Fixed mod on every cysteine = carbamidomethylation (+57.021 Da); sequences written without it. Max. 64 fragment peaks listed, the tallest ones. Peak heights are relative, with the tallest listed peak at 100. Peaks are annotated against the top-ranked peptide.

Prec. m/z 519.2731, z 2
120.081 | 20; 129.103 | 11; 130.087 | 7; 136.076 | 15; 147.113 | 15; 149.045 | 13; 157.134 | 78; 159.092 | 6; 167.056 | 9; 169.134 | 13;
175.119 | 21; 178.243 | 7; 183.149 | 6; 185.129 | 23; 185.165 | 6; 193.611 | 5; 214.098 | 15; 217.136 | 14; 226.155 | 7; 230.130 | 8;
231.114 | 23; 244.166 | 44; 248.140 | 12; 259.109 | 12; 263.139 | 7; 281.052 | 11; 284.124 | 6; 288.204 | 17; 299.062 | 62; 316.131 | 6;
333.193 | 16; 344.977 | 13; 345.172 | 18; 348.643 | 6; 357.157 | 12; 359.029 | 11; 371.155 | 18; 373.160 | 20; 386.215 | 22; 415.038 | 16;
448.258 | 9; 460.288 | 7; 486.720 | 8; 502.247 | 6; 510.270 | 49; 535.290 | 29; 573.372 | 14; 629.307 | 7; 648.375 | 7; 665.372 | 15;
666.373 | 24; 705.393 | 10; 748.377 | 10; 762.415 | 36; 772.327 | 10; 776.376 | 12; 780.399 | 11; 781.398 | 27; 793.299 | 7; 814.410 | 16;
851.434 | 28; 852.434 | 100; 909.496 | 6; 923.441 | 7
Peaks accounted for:
* 510.270 = prec-H2O^2
* 244.166 = y2
* 762.415 = y8
* 535.290 = y5
* 120.081 = imm(F)
* 147.113 = y1
* 248.140 = a2
* 259.109 = b2-NH3
* 776.376 = b8-H2O
* 129.103 = y1-H2O
* 705.393 = y7
* 448.258 = y4
* 226.155 = y2-H2O
* 648.375 = y6
* 130.087 = y1-NH3
* 629.307 = b7-H2O
* 316.131 = b3-NH3
* 909.496 = y9
First choice: QFGGLSGFPK
Chance of being right: 99%
Modifications: none
Molecular formula: C49H72N12O13
Precursor error: -2.4 ppm
Explained intensity: 27%
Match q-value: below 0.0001
Neutral mass: 1036.532 Da

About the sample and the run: Organism of origin: Moorella thermoacetica ATCC 39073. Recorded for this sample: strain: ATCC 39073. The digesting enzyme was trypsin. Instrument: Orbitrap Fusion Lumos (fragmentation by HCD).